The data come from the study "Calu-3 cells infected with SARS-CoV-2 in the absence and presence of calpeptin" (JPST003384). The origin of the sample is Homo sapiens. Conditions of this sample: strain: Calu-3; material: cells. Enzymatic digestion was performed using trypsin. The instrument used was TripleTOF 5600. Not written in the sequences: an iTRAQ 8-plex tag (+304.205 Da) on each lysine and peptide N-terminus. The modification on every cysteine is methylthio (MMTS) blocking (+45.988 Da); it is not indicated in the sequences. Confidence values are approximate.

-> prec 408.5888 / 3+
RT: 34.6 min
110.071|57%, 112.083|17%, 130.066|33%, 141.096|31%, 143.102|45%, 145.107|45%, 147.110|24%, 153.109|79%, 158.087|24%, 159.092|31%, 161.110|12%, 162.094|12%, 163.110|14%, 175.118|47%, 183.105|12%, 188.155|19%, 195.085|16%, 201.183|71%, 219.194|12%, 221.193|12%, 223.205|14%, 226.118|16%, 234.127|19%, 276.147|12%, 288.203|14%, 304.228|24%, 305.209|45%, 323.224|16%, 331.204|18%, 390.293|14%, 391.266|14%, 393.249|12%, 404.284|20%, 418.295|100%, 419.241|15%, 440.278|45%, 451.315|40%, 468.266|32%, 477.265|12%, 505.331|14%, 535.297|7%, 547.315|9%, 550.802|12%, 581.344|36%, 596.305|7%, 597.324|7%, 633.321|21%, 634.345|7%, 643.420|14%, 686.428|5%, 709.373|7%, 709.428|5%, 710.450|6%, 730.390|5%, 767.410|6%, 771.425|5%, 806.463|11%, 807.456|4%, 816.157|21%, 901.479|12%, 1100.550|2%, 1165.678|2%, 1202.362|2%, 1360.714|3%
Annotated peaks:
m/z 175.118: y1
m/z 331.204: y3
m/z 468.266: y4
m/z 581.344: y5
m/z 806.463: y7
m/z 418.295: b1
m/z 643.420: b3
m/z 390.293: a1
m/z 110.071: imm(H)
m/z 305.209: tag ion
Interpretation: LPQLHGVR
ID confidence: probable
Chemical formula: C48[13C]7H94N17[15N]O13 | Precursor error: -0.6 ppm | Share of listed intensity explained: 28% | Backbone bonds with an ion: 5 of 7 | Protein: ORM1-like protein 3 (ORMDL3, Q8N138)